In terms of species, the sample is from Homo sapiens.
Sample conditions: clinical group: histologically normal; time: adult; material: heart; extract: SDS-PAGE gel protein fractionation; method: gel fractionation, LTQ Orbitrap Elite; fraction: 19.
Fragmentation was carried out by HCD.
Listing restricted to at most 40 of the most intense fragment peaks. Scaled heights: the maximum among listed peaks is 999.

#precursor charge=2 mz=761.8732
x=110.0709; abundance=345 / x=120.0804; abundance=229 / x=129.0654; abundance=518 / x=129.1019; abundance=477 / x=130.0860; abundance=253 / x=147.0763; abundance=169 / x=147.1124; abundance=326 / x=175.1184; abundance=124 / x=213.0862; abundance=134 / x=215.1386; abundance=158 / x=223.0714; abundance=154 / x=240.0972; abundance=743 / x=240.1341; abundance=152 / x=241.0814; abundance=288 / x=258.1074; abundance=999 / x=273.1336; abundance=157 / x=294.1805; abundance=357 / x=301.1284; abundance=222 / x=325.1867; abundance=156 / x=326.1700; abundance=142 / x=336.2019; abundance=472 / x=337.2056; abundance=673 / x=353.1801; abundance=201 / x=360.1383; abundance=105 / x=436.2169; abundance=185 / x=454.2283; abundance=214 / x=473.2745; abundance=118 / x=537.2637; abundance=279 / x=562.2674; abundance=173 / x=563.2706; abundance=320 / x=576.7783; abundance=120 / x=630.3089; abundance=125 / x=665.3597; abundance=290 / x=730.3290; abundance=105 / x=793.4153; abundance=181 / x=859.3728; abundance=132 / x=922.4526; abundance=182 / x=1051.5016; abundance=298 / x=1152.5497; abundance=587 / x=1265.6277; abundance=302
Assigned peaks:
mz,ion
147.11,y1+
294.18,y2+
537.26,y4+
665.36,y5+
793.42,y6+
922.45,y7+
1051.50,y8+
1152.55,y9+
576.78,y9++
1265.63,y10+
258.11,b2+
730.33,b6+
129.10,y1-H2O+
130.09,y1-NH3+
240.10,b2-H2O+
241.08,b2-NH3+
353.18,b3-H2O+
454.23,b4-H2O+
215.14,internal LT
360.14,internal TEE
120.08,immonium F
ID: EQLTEEQKNEFK
Probability: 99%
Mods: none | Error: +0.5 ppm | Explained intensity: 60% | Bond coverage: 9 of 11 | From protein: Troponin C, slow skeletal and cardiac muscles (TNNC1, P63316) | Taxon: Homo sapiens | Stretches of unproven order: E1-Q2, N9-E10